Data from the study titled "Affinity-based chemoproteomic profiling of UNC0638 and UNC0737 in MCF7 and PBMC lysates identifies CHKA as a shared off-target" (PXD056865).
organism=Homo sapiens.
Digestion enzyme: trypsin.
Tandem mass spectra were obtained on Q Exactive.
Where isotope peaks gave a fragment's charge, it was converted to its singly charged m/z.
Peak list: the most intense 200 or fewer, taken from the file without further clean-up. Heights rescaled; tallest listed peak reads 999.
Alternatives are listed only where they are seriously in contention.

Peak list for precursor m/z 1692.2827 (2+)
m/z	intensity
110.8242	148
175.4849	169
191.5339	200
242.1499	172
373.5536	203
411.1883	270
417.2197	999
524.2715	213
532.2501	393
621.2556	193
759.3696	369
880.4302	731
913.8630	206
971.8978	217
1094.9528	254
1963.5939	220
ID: QLADLENLAFVTDGNFDSASSLNSDNLDAGNR [60%]
Observed mass: 3382.551 Da
Peak identities: 417.2197 [y4]; 532.2501 [y5 +D]; 759.3696 [y7 +NL]; 242.1499 [b2 +QL]; 411.1883 [b4-NH3]; 524.2715 [b5-NH3]; 880.4302 [b8-NH3]